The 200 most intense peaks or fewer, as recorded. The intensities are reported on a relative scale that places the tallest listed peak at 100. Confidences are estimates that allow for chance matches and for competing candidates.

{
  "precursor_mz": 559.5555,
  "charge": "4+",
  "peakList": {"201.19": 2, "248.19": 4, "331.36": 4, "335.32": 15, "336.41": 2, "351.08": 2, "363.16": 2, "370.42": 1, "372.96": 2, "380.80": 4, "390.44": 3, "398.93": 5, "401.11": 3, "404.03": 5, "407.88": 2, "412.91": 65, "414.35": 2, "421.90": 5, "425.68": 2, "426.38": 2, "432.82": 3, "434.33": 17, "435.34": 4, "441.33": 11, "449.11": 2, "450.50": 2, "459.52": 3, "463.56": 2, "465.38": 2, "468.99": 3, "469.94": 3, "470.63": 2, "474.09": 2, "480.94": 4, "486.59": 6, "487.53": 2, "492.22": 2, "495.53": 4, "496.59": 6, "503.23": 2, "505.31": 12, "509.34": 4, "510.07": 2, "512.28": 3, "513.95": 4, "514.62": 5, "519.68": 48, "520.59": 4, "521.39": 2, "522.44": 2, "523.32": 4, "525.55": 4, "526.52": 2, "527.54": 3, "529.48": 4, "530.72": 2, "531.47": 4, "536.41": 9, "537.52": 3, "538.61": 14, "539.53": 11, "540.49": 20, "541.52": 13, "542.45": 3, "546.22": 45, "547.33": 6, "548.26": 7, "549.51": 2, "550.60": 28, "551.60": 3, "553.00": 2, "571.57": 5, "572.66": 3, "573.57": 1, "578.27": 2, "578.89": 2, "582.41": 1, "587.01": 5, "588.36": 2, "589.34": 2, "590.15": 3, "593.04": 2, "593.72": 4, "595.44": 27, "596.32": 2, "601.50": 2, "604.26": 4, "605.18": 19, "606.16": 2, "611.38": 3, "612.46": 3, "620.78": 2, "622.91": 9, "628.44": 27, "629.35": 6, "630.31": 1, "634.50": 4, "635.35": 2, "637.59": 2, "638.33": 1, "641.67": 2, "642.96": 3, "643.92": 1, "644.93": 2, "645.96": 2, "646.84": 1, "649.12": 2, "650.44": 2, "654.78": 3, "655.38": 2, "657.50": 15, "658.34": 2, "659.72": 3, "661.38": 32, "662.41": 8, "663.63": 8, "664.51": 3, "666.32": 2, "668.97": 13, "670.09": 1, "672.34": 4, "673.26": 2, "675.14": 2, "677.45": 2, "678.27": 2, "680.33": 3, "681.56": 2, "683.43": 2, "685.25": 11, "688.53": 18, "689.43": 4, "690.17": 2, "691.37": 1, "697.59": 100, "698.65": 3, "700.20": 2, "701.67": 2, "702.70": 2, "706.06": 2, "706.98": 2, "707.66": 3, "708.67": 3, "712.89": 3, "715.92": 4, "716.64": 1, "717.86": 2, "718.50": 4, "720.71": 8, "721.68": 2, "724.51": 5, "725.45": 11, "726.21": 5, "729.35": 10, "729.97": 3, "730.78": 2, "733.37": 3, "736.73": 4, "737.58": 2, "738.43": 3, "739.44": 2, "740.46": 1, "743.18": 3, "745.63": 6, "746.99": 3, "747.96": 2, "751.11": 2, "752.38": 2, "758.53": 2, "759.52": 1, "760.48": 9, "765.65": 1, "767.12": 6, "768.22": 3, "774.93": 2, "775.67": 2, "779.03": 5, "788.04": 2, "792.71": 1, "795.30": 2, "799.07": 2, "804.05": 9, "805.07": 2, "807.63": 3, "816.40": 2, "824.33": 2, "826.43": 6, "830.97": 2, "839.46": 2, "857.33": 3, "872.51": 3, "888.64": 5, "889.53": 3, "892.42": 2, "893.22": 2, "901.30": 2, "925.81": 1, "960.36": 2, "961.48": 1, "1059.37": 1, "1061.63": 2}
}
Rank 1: GGTATAVANVGQFTSIVGVAVSTK (confident)
Elemental formula: C97H163N27O33 | Monoisotopic mass: 2234.1907 Da | Mass error: +1.0 ppm | Explained intensity: 26% | Bonds covered: 10 of 23 | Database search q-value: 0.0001
Ions assigned: 248.19 -> y2, 335.32 -> y3, 434.33 -> y4, 505.31 -> y5, 661.38 -> y7, 760.48 -> y8, 605.18 -> y12^2, 668.97 -> y13^2, 697.59 -> y14^2, 804.05 -> y16^2, 688.53 -> y14-18^2, 441.33 -> b6-18, 725.45 -> b9-18, 729.35 -> b16-18^2, 435.34 -> y4 13C, 662.41 -> y7 13C

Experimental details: Species in the dataset: Bathymodiolus thermophilus and Bathymodiolus azoricus. The sample: material: gill tissue. The digestion used trypsin. Fragment masses are of low resolution, good to about 0.5 m/z.